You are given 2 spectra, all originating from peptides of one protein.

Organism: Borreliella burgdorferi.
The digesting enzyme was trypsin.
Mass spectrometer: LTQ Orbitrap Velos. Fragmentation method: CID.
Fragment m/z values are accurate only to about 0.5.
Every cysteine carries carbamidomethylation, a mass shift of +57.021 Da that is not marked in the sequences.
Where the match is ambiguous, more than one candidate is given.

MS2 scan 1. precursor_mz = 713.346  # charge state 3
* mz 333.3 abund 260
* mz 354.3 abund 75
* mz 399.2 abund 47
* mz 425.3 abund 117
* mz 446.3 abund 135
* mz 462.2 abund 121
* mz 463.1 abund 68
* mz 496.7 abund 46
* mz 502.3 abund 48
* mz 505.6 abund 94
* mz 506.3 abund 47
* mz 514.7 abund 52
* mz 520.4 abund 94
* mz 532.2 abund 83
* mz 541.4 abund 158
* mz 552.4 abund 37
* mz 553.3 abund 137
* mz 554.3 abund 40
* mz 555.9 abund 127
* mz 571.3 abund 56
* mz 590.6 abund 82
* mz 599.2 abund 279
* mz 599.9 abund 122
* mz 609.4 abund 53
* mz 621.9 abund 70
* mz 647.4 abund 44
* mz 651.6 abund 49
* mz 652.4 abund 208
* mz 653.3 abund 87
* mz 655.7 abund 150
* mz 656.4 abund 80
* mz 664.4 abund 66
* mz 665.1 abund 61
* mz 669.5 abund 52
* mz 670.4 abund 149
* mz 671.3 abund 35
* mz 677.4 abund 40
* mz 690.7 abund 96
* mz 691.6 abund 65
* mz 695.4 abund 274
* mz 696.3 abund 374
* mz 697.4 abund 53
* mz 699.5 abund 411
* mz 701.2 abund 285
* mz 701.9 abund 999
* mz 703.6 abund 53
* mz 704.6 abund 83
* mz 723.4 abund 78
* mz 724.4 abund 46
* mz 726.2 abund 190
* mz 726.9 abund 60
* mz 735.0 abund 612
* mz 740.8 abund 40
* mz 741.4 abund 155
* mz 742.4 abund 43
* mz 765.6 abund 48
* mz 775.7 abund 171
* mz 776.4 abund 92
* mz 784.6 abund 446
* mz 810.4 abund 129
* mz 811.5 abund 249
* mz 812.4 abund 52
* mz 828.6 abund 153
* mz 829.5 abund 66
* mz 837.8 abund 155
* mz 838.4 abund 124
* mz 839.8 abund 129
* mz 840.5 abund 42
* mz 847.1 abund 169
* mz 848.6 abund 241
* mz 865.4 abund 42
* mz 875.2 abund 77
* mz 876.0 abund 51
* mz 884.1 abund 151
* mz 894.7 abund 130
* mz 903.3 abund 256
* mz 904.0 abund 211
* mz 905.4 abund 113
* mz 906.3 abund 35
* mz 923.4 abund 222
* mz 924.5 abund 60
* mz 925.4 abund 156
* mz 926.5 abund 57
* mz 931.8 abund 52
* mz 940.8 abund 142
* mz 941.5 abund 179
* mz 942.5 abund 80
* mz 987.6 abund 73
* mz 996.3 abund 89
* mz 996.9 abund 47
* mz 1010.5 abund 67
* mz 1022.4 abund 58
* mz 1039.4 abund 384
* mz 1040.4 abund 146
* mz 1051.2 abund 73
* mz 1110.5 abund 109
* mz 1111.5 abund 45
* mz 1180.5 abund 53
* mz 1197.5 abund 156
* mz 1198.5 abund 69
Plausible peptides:
1. EEIAQVASISANNDSYIGEK | 99%
Peak labels: 333.3 [y3], 446.3 [y4], 609.4 [y5], 696.3 [y6], 811.5 [y7], 925.4 [y8], 1039.4 [y9], 520.4 [y9++], 1110.5 [y10], 555.9 [y10++], 1197.5 [y11], 599.2 [y11++], 699.5 [y13++], 735.0 [y14++], 784.6 [y15++], 848.6 [y16++], 884.1 [y17++], 940.8 [y18++], 571.3 [b5], 670.4 [b6], 741.4 [b7], 828.6 [b8], 941.5 [b9], 847.1 [b16++], 354.3 [b3-H2O], 425.3 [b4-H2O], 553.3 [b5-H2O], 652.4 [b6-H2O], 723.4 [b7-H2O], 810.4 [b8-H2O], 541.4 [b11-H2O++], 894.7 [b17-H2O++], 653.3 [b6-H2O isotope], 671.3 [b6 isotope], 697.4 [y6 isotope], 742.4 [b7 isotope], 812.4 [y7 isotope], 829.5 [b8 isotope], 926.5 [y8 isotope], 942.5 [b9 isotope], 1040.4 [y9 isotope], 1111.5 [y10 isotope], 1198.5 [y11 isotope]

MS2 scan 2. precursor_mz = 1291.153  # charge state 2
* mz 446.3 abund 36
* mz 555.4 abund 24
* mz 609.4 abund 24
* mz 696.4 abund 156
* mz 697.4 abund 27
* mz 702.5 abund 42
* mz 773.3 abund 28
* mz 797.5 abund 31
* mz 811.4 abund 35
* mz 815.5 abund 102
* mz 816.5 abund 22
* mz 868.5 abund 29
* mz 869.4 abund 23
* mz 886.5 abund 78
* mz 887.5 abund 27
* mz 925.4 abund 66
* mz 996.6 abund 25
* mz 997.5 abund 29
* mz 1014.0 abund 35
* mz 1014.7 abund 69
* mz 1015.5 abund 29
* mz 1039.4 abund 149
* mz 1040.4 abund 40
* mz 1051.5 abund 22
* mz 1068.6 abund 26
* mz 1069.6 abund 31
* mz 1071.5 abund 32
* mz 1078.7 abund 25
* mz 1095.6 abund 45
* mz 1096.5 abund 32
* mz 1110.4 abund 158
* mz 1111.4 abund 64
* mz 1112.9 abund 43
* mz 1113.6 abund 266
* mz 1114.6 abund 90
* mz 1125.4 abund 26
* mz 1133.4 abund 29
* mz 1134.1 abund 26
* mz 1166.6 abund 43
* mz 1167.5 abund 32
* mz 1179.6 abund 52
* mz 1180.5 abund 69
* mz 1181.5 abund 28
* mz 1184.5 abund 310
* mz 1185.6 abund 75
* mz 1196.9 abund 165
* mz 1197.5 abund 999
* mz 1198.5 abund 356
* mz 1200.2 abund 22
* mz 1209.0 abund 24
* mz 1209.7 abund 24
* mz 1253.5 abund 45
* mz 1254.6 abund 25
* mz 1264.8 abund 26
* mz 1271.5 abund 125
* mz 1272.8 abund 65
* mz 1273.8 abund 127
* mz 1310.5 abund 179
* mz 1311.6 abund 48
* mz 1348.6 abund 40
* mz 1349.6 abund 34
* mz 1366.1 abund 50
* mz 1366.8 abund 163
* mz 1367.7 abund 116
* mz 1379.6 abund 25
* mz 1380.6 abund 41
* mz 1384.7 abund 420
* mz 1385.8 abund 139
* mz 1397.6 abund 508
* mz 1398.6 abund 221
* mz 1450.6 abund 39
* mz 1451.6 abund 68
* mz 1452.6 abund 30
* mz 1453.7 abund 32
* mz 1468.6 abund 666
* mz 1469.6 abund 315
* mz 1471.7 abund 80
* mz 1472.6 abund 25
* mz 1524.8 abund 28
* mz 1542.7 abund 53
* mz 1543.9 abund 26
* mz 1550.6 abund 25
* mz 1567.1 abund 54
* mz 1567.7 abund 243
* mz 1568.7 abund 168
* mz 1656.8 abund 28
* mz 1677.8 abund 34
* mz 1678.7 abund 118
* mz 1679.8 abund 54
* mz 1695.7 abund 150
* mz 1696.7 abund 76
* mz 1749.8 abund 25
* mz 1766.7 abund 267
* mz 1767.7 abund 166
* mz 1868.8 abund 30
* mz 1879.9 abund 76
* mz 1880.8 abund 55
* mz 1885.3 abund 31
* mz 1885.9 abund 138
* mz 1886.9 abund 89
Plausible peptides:
1. ITTKEEIAQVASISANNDSYIGEK | 99%
Peak labels: 446.3 [y4], 609.4 [y5], 696.4 [y6], 811.4 [y7], 925.4 [y8], 1039.4 [y9], 1110.4 [y10], 1197.5 [y11], 1310.5 [y12], 1397.6 [y13], 1468.6 [y14], 1567.7 [y15], 1695.7 [y16], 1766.7 [y17], 1879.9 [y18], 815.5 [b7], 886.5 [b8], 1113.6 [b10], 1184.5 [b11], 1271.5 [b12], 1384.7 [b13], 1471.7 [b14], 1542.7 [b15], 1656.8 [b16], 1885.9 [b18], 1180.5 [y11-NH3], 1379.6 [y13-H2O], 1380.6 [y13-NH3], 1450.6 [y14-H2O], 1451.6 [y14-NH3], 1550.6 [y15-NH3], 1677.8 [y16-H2O], 1678.7 [y16-NH3], 1749.8 [y17-NH3], 555.4 [b5-H2O], 797.5 [b7-H2O], 868.5 [b8-H2O], 997.5 [b9-NH3], 1095.6 [b10-H2O], 1166.6 [b11-H2O], 1253.5 [b12-H2O], 1366.8 [b13-H2O], 1453.7 [b14-H2O], 1524.8 [b15-H2O], 1868.8 [b18-NH3], 697.4 [y6 isotope], 816.5 [b7 isotope], 887.5 [b8 isotope], 1040.4 [y9 isotope], 1111.4 [y10 isotope], 1114.6 [b10 isotope], 1181.5 [y11-NH3 isotope], 1185.6 [b11 isotope], 1198.5 [y11 isotope], 1311.6 [y12 isotope], 1385.8 [b13 isotope], 1398.6 [y13 isotope], 1452.6 [y14-NH3 isotope], 1469.6 [y14 isotope], 1472.6 [b14 isotope], 1543.9 [b15 isotope], 1568.7 [y15 isotope], 1679.8 [y16-NH3 isotope], 1696.7 [y16 isotope], 1767.7 [y17 isotope], 1880.8 [y18 isotope], 1886.9 [b18 isotope]

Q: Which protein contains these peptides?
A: Chaperonin GroEL (groEL, P0C923).

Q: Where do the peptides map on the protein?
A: ITTKEEIAQVASISANNDSYIGEK (137-160), EEIAQVASISANNDSYIGEK (141-160).

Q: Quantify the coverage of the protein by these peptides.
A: 24 of 545 residues covered (4%).